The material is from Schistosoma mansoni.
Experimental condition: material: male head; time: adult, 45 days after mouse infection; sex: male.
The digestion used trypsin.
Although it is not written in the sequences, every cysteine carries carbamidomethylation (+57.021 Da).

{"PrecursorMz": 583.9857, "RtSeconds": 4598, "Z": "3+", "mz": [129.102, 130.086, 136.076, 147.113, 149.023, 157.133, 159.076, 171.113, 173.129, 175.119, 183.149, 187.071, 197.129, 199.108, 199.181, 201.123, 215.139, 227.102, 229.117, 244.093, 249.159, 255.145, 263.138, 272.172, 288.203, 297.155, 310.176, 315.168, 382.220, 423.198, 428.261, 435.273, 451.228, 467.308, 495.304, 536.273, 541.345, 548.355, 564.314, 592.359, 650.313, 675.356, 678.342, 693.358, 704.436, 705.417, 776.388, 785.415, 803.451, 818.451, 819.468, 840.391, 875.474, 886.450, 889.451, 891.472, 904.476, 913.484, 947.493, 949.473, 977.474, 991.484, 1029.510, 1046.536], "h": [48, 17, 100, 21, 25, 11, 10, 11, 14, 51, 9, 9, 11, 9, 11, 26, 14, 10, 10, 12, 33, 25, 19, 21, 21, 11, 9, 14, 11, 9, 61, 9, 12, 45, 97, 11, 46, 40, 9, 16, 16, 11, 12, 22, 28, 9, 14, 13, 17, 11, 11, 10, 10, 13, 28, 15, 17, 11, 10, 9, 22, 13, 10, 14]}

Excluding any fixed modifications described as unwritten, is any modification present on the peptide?
None.

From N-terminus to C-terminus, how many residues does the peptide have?
Residues: 16.

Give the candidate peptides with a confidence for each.
1) RPAGLPPNENYIGVPR: 0.99

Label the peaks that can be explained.
136.076: imm. Y
175.119: y1
255.145: y2-NH3
272.172: y2
382.220: b4
428.261: y4
467.308: a5
495.304: b5
541.345: y5
592.359: b6
803.451: b8
818.451: y7
875.474: precursor++
947.493: y8
1029.510: b10-NH3
1046.536: b10